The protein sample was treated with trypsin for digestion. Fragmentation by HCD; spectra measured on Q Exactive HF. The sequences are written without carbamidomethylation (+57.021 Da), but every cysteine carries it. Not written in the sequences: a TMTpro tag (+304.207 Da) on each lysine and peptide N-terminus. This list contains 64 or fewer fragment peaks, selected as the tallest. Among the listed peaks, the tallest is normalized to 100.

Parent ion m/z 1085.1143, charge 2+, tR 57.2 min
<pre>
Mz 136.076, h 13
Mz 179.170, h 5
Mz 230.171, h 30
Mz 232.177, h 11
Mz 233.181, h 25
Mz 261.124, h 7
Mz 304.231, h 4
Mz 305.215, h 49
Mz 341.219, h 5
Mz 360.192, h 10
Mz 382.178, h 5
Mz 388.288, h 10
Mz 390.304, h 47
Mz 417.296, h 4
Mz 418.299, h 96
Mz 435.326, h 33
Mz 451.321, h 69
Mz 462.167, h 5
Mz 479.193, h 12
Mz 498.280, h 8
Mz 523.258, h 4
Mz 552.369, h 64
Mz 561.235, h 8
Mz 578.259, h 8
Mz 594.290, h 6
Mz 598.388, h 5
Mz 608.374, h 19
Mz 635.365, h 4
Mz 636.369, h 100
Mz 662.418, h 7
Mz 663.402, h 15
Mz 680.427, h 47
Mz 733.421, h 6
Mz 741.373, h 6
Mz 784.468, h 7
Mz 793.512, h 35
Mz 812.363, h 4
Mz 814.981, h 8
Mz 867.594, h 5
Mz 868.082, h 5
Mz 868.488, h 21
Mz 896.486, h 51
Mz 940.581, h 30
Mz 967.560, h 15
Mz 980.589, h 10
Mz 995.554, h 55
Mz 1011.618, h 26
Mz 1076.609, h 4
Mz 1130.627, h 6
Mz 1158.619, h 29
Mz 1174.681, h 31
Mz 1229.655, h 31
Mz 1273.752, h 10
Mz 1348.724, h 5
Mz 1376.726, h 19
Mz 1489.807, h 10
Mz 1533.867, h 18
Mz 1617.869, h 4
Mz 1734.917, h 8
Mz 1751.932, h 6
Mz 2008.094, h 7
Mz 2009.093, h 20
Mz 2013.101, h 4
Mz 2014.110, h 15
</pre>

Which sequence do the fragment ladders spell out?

Neutral mass 2168.214 Da (precursor m/z 1085.1143, 2+).

The y series goes from the C-terminus, and its starting value is water plus a proton (19.018):
y1 451.321: +432.303 = K(+304.21)
y2 552.369: +101.048 = T
y3 680.427: +128.058 = Q
y4 793.512: +113.085 = L/I
y5 940.581: +147.069 = F
y6 1011.618: +71.037 = A
y7 1174.681: +163.063 = Y
y8 1273.752: +99.071 = V
y10 1533.867: +260.115 = a gap that could be L/I + M(+15.99), or P + Y
y? 1751.932: +218.065 = a gap that could be A + M(+15.99), or M + S
From the final y ion to the whole peptide (MH+): 417.29 = L/I with the terminal +304.21

b series, reading in from the N-terminus, initial value a proton (1.007):
b1 418.299: +417.292 = L/I with the terminal +304.21
b? 636.369: +218.070 = a gap that could be A + M(+15.99), or M + S
b? 733.421: +97.052 = P
b? 896.486: +163.065 = Y
b? 995.554: +99.068 = V
b? 1158.619: +163.065 = Y
b? 1229.655: +71.036 = A
b? 1376.726: +147.071 = F
b? 1489.807: +113.081 = L/I
b? 1617.869: +128.062 = Q
From the last b ion up to MH+ less water: 533.34 = a gap that could be K(+304.21) + T

Putting the steps together: L{218.070}PYVYAFLQTK. This is not a full sequence. L stands for leucine or isoleucine, which have the same mass.

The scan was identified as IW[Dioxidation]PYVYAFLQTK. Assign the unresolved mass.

W[Dioxidation] accounts for the 218.070 gap (calc. 218.069).
Whole peptide: calculated 2168.217 Da, measured 2168.214.

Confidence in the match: 90%
Marked peaks: 451.321 [y1]; 552.369 [y2]; 680.427 [y3]; 793.512 [y4]; 940.581 [y5]; 1011.618 [y6]; 1174.681 [y7]; 1273.752 [y8]; 1533.867 [y10]; 1751.932 [y11]; 418.299 [b1]; 636.369 [b2]; 733.421 [b3]; 896.486 [b4]; 995.554 [b5]; 1158.619 [b6]; 1229.655 [b7]; 1376.726 [b8]; 1489.807 [b9]; 1617.869 [b10]; 662.418 [y3-H2O]; 663.402 [y3-NH3]; 1734.917 [y11-NH3]; 390.304 [a1]; 608.374 [a2]; 868.488 [a4]; 967.560 [a5]; 1130.627 [a6]; 1348.724 [a8]; 1076.609 [precursor-NH3(2+)]; 261.124 [internal PY]; 360.192 [internal PYV]; 382.178 [internal YAF]; 479.193 [internal W[Dioxidation]PY]; 523.258 [internal PYVY]; 578.259 [internal W[Dioxidation]PYV]; 594.290 [internal PYVYA]; 136.076 [Y immonium]; 305.215 [tag ion]